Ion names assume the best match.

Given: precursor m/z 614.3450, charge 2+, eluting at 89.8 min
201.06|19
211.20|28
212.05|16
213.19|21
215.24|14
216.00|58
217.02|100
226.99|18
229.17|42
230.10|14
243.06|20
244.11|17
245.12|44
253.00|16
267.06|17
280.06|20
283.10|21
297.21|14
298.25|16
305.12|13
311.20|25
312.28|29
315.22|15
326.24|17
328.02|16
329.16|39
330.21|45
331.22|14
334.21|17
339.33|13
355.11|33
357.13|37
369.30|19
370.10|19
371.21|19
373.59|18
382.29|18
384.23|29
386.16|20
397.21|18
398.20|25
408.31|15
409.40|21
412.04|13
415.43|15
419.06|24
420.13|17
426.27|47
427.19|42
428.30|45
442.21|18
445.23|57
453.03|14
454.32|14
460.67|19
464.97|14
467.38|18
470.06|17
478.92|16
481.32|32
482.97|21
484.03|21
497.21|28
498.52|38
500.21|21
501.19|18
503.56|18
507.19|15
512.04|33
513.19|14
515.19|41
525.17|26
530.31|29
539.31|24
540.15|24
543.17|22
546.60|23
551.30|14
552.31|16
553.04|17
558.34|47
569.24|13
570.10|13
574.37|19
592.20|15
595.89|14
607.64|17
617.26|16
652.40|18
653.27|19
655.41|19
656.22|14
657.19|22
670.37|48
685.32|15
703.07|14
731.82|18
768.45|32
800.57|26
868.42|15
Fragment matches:
mz,ion
217.02,b2
245.12,y2
312.28,b3-H2O
330.21,b3
445.23,b4
558.34,b5
655.41,b6
670.37,y6
768.45,b7
Peptide call: SELDLPISQLL
Reliability: 99%
Specificity: one end was not made by the enzyme

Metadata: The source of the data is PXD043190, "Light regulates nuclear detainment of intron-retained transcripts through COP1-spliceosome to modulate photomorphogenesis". Biological source: Arabidopsis thaliana. The proteins had been digested by trypsin. Instrument and fragmentation method: Orbitrap Fusion, HCD. The fragment scans are low resolution (about ±0.5 m/z).